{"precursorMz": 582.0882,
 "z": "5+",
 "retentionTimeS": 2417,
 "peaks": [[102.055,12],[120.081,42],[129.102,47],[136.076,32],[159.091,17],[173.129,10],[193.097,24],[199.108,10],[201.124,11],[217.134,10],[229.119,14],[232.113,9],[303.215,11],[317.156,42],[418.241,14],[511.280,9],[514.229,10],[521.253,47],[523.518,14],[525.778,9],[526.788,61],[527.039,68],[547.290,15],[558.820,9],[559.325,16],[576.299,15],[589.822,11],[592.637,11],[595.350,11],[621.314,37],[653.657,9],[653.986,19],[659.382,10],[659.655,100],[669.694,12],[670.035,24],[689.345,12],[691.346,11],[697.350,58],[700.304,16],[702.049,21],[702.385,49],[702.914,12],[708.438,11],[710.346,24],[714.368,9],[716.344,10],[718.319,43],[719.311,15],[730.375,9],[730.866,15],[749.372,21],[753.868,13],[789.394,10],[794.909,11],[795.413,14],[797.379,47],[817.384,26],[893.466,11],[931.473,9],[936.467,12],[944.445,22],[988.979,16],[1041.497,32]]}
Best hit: TPEWFGVIDSWKKQYPFSYEDRK - firm
PTMs: none; Elemental formula: C138H192N32O38; Calculated monoisotopic mass: 2905.4075 Da; Mass error: -1.0 ppm; Explained intensity: 58%; Protein match: Acetolactate synthase (Amuc_1650, B2UM25); Protein positions: 360-382; Protein's organism: Akkermansia muciniphila; Observed mass: 2905.405 Da
Interpreted peaks: 102.055 immonium E, 120.081 immonium F, 129.102 y1-H2O, 136.076 immonium Y, 159.091 immonium W, 199.108 b2, 201.124 ID-CO internal, 229.119 ID internal, 303.215 y2, 418.241 y3, 514.229 b4, 521.253 y8^2, 547.290 y4, 621.314 y14^3, 659.655 y15^3, 697.350 y16^3, 700.304 b6-H2O, 710.346 y5, 716.344 PEWFGV internal, 718.319 b6, 730.375 y17^3, 730.866 y11^2, 749.372 y18^3, 789.394 a7, 794.909 y12^2, 795.413 y12^2 13C, 797.379 y6, 817.384 b7, 931.473 y14^2, 944.445 y7, 988.979 y15^2, 1041.497 y8

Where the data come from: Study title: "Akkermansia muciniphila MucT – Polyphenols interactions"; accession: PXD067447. Source species: Akkermansia muciniphila ATCC BAA-835. Cell pellets lysed by sonication in Tris buffer, proteins reduced, alkylated and trypsin digested; peptides analysed by nanoLC-MS/MS on an nLC1000 with an Orbitrap Exploris 480. Experimental condition: strain: MucT (ATCC BAA-835); material: cells; medium: basal medium; treatment: vehicle control; time: 12 h. Proteins were proteolysed with trypsin. MS2 spectra: HCD, acquired on Orbitrap Exploris 480.